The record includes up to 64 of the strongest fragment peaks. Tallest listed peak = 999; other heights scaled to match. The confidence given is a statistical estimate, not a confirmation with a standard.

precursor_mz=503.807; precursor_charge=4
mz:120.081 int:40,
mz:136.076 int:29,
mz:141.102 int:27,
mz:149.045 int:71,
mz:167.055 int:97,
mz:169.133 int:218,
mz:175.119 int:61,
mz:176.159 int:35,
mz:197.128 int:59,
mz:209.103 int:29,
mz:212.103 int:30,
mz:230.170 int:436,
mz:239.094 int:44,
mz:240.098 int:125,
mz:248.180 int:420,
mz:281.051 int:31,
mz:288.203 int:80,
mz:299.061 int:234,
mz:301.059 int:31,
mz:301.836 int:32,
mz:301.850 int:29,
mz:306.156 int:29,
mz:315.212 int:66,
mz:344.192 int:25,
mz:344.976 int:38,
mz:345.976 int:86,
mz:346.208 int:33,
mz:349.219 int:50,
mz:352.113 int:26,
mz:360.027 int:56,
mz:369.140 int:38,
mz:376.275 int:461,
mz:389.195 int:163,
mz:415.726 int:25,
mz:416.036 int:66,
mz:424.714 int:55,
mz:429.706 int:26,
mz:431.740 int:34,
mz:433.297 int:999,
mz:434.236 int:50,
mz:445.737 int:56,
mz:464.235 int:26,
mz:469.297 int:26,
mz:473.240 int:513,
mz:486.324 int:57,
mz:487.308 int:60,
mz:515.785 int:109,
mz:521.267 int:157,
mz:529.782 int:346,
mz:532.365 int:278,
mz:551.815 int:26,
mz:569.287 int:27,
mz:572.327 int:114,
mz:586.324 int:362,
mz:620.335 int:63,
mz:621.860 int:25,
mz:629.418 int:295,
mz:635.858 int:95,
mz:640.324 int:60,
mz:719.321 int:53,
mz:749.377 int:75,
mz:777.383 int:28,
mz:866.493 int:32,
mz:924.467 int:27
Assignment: (+229.16)-PAHASHDILVIPVGK(+229.16)
P(correct): 0.99
Elemental formula: C87[13C]8H156N22[15N]2O23
Calculated monoisotopic mass: 2011.1984 Da
Bond coverage: 9 of 14
Measured neutral mass: 2011.199 Da
Residues the ladder does not order: P1-H6
Assignments:
  169.133 int. PV-CO
  197.128 int. PV
  209.103 int. AH
  230.170 intact tag
  315.212 y4++
  376.275 y1+
  415.726 b6++
  433.297 y2+
  464.235 b7-H2O++
  473.240 b7++
  529.782 b8++
  532.365 y3+
  586.324 b9++
  629.418 y4+
  635.858 b10++

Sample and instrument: Sample: Haliotis discus hannai. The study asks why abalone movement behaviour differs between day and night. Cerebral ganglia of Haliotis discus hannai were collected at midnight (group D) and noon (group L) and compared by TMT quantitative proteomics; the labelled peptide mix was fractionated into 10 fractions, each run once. Conditions of this sample: run type: fraction series; material: cerebral ganglion; time of day: 00:00 (group D) and 12:00 (group L) mixed in TMT set. Protease: trypsin. Mass spectrometer LTQ FT, fragmentation HCD.